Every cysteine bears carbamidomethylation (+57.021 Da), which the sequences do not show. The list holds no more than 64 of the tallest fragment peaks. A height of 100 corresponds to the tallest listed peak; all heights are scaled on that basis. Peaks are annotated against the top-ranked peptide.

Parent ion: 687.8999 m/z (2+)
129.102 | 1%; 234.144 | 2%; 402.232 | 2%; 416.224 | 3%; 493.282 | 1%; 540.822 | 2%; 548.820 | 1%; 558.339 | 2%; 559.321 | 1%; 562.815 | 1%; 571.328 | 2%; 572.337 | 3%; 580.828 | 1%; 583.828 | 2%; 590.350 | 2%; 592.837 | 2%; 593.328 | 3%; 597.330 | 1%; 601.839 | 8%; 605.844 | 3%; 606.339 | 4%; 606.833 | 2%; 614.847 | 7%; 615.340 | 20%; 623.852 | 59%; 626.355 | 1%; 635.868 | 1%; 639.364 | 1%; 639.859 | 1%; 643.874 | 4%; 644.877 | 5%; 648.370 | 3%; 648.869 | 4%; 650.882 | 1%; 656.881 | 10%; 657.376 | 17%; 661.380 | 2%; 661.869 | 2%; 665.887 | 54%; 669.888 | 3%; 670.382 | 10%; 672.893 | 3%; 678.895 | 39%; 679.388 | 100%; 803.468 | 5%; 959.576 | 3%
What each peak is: y1-H2O (129.102), y2 (234.144), y8 2+ (402.232), b4 (416.224), b9 2+ (493.282), y10 2+ (558.339), b11-NH3 2+ (562.815), b11 2+ (571.328), y6 (590.350), b12-H2O 2+ (605.844), b12-NH3 2+ (606.339), b12 2+ (614.847), p-H2O 2+ (678.895), p-NH3 2+ (679.388), y8 (803.468), y9 (959.576)
Match: TTGRRGRTVGVSK
Certainty: 99%
Modifications: none | Calculated monoisotopic mass: 1373.7851 Da | Cleavages seen: 7 of 12 | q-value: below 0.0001 | Order not fixed by the main ion series: T1-G3, G6-R7, T8-V9, G10-V11

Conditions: Taxon: Trichoplusia ni. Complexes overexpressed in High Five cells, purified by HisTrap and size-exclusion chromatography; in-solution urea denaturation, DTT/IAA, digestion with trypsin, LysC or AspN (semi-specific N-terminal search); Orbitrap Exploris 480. Conditions of this sample: strain: High Five cells; material: purified recombinant human UBR4/KCMF1/CALM1 complex with copurified insect proteins; extract: HisTrap affinity and size-exclusion purification. Cleaved with trypsin. How were the spectra acquired? On Orbitrap Exploris 480, using HCD.